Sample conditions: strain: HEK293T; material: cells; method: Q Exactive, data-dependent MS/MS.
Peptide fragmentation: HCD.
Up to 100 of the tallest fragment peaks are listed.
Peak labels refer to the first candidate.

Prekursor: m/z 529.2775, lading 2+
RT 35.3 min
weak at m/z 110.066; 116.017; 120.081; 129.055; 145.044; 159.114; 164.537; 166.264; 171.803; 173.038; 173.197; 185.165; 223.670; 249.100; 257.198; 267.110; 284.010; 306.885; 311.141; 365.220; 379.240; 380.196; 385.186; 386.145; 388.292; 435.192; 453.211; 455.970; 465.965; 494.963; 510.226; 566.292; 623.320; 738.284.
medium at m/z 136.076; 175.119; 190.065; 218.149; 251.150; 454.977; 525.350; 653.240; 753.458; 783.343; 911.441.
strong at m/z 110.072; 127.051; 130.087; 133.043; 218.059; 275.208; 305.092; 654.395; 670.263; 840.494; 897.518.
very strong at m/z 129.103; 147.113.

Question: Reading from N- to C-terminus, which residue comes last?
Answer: Lysine (K).

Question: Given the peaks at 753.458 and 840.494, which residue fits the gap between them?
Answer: The residue matching the gap of 87.036 is serine (S), residue mass 87.032.

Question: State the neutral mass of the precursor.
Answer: 1056.540 Da, where the mass equals 2 times (m/z − 1.00728).

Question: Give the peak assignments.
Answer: y1-H2O at 129.103, y1 at 147.113, b3 at 305.092, y2 at 275.208, b2 at 218.059, immonium H at 110.072, a1 at 133.043, y1-NH3 at 130.087, y7 at 840.494, y5 at 654.395, b6 at 670.263, y8 at 897.518, b7 at 783.343, y4 at 525.350, a2 at 190.065, y6 at 753.458, internal-HL at 251.150, b8 at 911.441, y3 at 388.292, internal-SVEH at 453.211, b4-H2O at 386.145, internal-EH at 267.110, internal-EHL at 380.196, y2-H2O at 257.198, internal-EH-H2O at 249.100

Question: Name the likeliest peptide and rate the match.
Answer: C(+57.02)GSVEHLKK
Confidence in the match: secure

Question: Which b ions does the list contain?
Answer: b2, b3, b6, b7 and b8.

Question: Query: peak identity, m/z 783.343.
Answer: The peak at m/z 783.343 is b7: the first 7 residues (CGSVEHL), charge 1+.

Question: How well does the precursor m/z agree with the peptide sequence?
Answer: Calculated m/z: 529.2766; error: +1.7 ppm.

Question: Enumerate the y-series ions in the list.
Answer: y1, y2, y3, y4, y5, y6, y7 and y8.